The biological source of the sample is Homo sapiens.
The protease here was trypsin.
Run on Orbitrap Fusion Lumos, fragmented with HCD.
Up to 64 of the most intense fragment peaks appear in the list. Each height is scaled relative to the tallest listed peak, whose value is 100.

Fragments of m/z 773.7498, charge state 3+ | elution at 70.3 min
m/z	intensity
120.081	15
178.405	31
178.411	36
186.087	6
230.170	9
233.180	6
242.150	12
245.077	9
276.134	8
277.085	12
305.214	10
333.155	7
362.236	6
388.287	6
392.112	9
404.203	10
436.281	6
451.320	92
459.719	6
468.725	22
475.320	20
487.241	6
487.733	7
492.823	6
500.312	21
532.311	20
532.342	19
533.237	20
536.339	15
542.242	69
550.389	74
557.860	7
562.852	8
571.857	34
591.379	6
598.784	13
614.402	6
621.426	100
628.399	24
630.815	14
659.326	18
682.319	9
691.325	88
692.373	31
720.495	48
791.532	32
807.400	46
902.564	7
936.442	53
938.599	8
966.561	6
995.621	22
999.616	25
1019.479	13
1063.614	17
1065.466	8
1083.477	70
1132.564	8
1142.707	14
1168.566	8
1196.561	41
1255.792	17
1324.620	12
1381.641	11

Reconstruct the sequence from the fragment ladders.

Taking the precursor at m/z 773.7498 with its charge of 3+, we get a neutral mass of 2318.228 Da.

Reading the y ions from the C-terminus, with water plus a proton (19.018) as the start:
y1 451.320: +432.302 = K(+304.21)
y2 550.389: +99.069 = V
y3 621.426: +71.037 = A
y4 720.495: +99.069 = V
y5 791.532: +71.037 = A
y6 938.599: +147.067 = F
y7 995.621: +57.022 = G
Delta (MH+ - last y): 1323.61 = a gap, not read here

b ions read from the N-terminal end; the starting point is a proton (1.007):
b1 362.236: +361.229 = G with the terminal +304.21
b2 475.320: +113.084 = L/I
b3 532.342: +57.022 = G
b4 692.373: +160.031 = C(+57.02)
b5 807.400: +115.027 = D
b6 936.442: +129.042 = E
b7 1083.477: +147.035 = M(+15.99)
b8 1196.561: +113.084 = L/I
b9 1324.620: +128.059 = Q
b10 1381.641: +57.021 = G

The matching sequence is (tmtpro)-GLGC(cam)DEM(ox)LQGFAVAVK(tmtpro), which has a calculated mass of 2318.226 Da. The ladders do not distinguish L from I.

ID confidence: 99%
Assignments:
451.320,y1 +K(tmtpro)
550.389,y2 +V
621.426,y3 +A
720.495,y4 +V
791.532,y5 +A
938.599,y6 +F
995.621,y7 +G
362.236,b1 +(tmtpro)-G
475.320,b2 +L
532.342,b3 +G
692.373,b4 +C(cam)
807.400,b5 +D
936.442,b6 +E
1083.477,b7 +M(ox)
1196.561,b8 +L
1324.620,b9 +Q
1381.641,b10 +G
1019.479,b7-64
1065.466,b7-18
1132.564,b8-64
1168.566,a8
186.087,int QG
242.150,int LQ
245.077,int DE
276.134,int GFA
277.085,int EM(ox)
333.155,int QGF
392.112,int DEM(ox)
120.081,imm F
305.214,cleaved tag